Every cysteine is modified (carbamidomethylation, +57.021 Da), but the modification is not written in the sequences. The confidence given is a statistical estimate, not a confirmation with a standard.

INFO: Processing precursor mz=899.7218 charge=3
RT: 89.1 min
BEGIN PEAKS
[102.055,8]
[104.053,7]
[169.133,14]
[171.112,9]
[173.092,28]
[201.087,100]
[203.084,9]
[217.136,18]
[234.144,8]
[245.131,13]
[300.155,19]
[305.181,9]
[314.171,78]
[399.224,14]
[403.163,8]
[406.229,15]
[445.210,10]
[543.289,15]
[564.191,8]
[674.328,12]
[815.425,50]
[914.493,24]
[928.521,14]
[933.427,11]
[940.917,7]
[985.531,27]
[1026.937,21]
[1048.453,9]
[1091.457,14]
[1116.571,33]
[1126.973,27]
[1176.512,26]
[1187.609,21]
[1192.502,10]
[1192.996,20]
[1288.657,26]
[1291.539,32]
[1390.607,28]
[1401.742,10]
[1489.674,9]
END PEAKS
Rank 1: AELMAEGDFDEVVDGADCVMHTASK
Confidence: 0.99
Calculated mass: 2696.1404 Da
Precursor mass error: +1.2 ppm
Share of listed intensity explained: 66%
Residues the ladder does not order: A1-E2, G7-D8, F9-E11, G15-A16, C18-V19, S24-K25
Identified fragments: b2 = 201.087, b3 = 314.171, y12 = 1291.539, a2 = 173.092, y13 = 1390.607, y21++ = 1126.973, y11 = 1176.512, y19++ = 1026.937, y22++ M+1 = 1192.996, internal LM-CO = 217.136, y4 = 406.229, y5 = 543.289, y20++ = 1091.457, internal LM = 245.131, y6 = 674.328, y8 = 933.427, b4 = 445.210, y22++ = 1192.502, y9 = 1048.453, y3 = 305.181, y14 = 1489.674, internal MA = 203.084, y2 = 234.144, immonium E = 102.055, y17++ = 940.917, immonium M = 104.053

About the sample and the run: The sample material stems from Marchantia polymorpha. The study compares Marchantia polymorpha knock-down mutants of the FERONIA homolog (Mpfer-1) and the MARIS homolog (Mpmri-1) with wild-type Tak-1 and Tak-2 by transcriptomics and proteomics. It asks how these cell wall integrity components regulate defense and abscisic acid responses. Conditions of this sample: run type: fraction series; material: thallus with rhizoids; pooled conditions: Tak-1, Tak-2, Mpfer-1, Mpmri-1; extract: strong cation exchange fractionation; fraction: SCX fraction 5. Digestion protease: trypsin. These are HCD spectra acquired on Q Exactive Plus.